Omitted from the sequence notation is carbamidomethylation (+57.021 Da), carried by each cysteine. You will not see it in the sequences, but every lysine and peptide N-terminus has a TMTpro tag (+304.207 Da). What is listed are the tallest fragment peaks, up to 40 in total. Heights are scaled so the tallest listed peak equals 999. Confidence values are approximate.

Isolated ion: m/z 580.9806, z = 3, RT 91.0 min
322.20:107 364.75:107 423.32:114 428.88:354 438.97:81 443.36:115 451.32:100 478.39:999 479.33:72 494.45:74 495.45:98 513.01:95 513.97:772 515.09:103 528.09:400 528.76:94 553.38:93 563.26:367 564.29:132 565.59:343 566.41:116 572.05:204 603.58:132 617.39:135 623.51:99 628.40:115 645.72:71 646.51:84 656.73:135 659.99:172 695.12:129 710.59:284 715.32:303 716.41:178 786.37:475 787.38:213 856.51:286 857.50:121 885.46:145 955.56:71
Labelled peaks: y2 (322.20); y3 (423.32); b4²⁺ (428.88); y7²⁺ (443.36); b5²⁺ (478.39); b6²⁺ (513.97); b8²⁺ (659.99); b9²⁺ (710.59); y5 (715.32); y5 13C (716.41); y6 (786.37); y6 13C (787.38); b4 (856.51); b4 13C (857.50); y7 (885.46); b5 (955.56)
Peptide: LFYQVAEYTFR, 0.99
Elemental formula: C78[13C]7H122N16[15N]2O21
Share of listed intensity explained: 58%
Bonds covered: 5 of 10
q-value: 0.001
Protein match: N-acylglucosamine 2-epimerase (RENBP, P51606)
Protein positions: 348-358
Residues whose order the peaks leave open: L1-Q4, E7-Y8, F10-R11

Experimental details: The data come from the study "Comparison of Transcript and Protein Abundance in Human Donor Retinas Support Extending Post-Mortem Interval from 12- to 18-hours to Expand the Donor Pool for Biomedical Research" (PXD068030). The sample was taken from Homo sapiens. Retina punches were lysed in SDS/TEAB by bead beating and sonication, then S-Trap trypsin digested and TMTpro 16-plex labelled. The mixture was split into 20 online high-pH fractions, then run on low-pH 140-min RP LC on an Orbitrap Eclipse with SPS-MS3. Sample details: material: retina (macular punch inferior to fovea); mixed in multiplex: post-mortem interval 12 h and 18 h, 7 donors; fraction: high pH fraction 33% acetonitrile. Proteins were subjected to digestion with trypsin. Spectra were recorded on Orbitrap Eclipse using CID fragmentation. Low-resolution MS/MS; allow 0.5 m/z on fragment masses.